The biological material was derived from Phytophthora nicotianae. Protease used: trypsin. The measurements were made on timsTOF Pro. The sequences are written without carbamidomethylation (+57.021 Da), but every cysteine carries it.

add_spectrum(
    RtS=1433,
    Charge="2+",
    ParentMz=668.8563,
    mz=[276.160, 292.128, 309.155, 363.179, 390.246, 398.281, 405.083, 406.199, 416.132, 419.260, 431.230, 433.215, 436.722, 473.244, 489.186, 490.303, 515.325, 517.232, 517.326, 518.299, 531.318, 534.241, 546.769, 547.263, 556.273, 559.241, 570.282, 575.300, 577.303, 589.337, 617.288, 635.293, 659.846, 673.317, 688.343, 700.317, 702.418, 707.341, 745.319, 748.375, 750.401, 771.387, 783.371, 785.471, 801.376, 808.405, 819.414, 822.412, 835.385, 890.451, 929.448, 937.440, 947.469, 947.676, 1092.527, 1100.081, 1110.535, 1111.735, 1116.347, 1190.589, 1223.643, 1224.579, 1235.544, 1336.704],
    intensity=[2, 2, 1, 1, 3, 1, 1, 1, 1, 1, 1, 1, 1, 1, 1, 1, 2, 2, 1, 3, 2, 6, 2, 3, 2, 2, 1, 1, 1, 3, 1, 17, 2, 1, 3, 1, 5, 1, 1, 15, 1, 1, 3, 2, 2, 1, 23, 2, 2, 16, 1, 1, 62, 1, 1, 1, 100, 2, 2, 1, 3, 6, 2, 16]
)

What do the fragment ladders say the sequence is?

The precursor at m/z 668.8563 with charge 2+ has a neutral mass of 1335.698 Da.

y fragments, read from the C-terminus, starting with one water and one proton (19.018):
y2 276.160: +257.142 = perhaps E + K, or R + T (order unknown)
y4 534.241: +258.081 = tentatively E + E
y5 635.293: +101.052 = T
y6 748.375: +113.082 = L/I
y7 819.414: +71.039 = A
y8 890.451: +71.037 = A
y9 947.469: +57.018 = G
y10 1110.535: +163.066 = Y
Spacing between the final y ion and MH+: 226.17 = tentatively L/I + L/I

b ions: N-terminus first, starting mass one proton (1.007):
b 390.246: +389.239 = a gap (residues unknown)
b 518.299: +128.053 = perhaps Q, or A + G (order unknown)
b 589.337: +71.038 = A
b 702.418: +113.081 = L/I
b 1190.589: +488.171 = a gap (residues unknown)
MH+ less water exceeds the last b ion by 128.11, corresponding to K

Joining the ladders at b 1190.589 and y 276.160: 129.04 = E

The steps fix [226.17 Da]YGAALT[258.081 Da]EK, where a mass stands for residues that they leave open. Each L may be isoleucine.

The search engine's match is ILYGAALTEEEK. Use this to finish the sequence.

Gap 226.17 -> IL (226.168)
Gap 258.081 -> EE (258.085)
Calculated mass 1335.692 Da; observed 1335.698 Da.

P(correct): 0.99
Explained peaks:
276.16 → y2
292.13 → internal-YGA
390.25 → b3
436.72 → y8-H2O++
489.19 → internal-TEEE
490.30 → a5
518.30 → b5
534.24 → y4
546.77 → y10-H2O++
547.26 → y10-NH3++
589.34 → b6
617.29 → y5-H2O
635.29 → y5
659.85 → parent-H2O++
702.42 → b7
748.38 → y6
785.47 → b8-H2O
819.41 → y7
890.45 → y8
929.45 → y9-H2O
947.47 → y9
1092.53 → y10-H2O
1110.54 → y10
1190.59 → b11
1336.70 → parent